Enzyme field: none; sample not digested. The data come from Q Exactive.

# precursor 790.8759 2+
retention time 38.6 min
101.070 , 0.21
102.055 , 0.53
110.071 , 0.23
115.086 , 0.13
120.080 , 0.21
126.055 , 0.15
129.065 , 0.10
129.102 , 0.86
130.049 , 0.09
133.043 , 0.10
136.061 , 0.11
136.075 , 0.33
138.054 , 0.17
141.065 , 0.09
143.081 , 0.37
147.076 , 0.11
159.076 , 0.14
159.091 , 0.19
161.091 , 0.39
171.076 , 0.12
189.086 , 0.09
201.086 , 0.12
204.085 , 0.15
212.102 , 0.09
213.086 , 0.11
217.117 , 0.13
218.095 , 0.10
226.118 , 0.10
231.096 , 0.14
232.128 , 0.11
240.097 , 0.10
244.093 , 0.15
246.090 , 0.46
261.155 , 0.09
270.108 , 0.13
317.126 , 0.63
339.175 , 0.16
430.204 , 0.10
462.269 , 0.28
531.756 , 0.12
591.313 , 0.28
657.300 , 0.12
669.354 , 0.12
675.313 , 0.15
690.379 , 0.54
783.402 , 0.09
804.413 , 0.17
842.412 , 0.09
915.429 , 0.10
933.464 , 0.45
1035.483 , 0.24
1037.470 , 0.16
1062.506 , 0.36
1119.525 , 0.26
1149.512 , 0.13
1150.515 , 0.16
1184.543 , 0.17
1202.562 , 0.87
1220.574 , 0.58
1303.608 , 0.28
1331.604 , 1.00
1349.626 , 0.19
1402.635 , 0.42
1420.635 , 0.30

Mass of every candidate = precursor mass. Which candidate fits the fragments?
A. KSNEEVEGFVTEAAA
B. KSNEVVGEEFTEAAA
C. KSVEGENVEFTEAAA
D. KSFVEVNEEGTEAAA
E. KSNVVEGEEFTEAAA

D, KSFVEVNEEGTEAAA. Tally of matched b and y ions: 7 for A, 7 for B, 7 for C, 12 for D and 7 for E.

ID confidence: confident, 99%
Ion assignments: 102.055 [immonium E], 120.080 [immonium F], 141.065 [internal GT-H2O], 143.081 [y2-H2O], 159.076 [internal GT], 161.091 [y2], 201.086 [internal EA], 213.086 [internal TE-H2O], 231.096 [internal TE], 232.128 [y3], 244.093 [internal NE], 462.269 [b4], 531.756 [b9++], 591.313 [b5], 675.313 [b12++], 690.379 [b6], 933.464 [b8], 1062.506 [b9], 1119.525 [b10], 1202.562 [b11-H2O], 1220.574 [b11], 1331.604 [b12-H2O], 1349.626 [b12], 1402.635 [b13-H2O]